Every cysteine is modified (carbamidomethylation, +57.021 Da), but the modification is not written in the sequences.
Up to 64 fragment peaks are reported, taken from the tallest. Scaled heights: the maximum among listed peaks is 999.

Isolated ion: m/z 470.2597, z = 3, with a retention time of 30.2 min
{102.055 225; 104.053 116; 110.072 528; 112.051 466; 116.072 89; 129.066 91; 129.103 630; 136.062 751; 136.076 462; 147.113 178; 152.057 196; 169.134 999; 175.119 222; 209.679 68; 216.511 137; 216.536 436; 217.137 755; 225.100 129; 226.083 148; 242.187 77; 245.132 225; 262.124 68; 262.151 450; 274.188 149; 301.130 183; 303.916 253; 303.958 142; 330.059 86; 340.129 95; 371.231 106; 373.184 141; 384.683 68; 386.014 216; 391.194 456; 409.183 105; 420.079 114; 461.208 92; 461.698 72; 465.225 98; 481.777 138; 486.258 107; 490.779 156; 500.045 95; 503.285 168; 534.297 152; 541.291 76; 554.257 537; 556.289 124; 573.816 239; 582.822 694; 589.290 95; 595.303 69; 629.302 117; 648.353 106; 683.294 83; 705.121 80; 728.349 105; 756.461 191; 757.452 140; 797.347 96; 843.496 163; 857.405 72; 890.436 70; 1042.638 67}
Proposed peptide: LMPSHSPSTPVKK (very high, 99%)
PTMs: none | Precursor error: +2.0 ppm | Share of listed intensity explained: 31% | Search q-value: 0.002 | From protein: Uncharacterized protein (2310061I04Rik, Q3UM69) | Location: 302-314 | Precursor neutral mass: 1407.757 Da
Peak assignments:
104.053	Imm-M
110.072	Imm-H
129.103	y1-H2O
147.113	y1
217.137	a2
245.132	b2
409.183	int PSHS
481.777	y9-H2O++
490.779	y9++
534.297	y10++
573.816	y11-H2O++
582.822	y11++
756.461	y7
843.496	y8
Apparently also in the isolation window: KLEDQNEYESR (3+, m/z 470.89): y1 175.119, b2 242.187, y2 262.151, b3 371.231, y3 391.194, b4 486.258, y4 554.257, y6 797.347, b7 857.405

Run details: Biological source: Mus musculus. Proteolysis was carried out with trypsin. For these measurements the instrument was Q Exactive HF-X and fragmentation was done by HCD.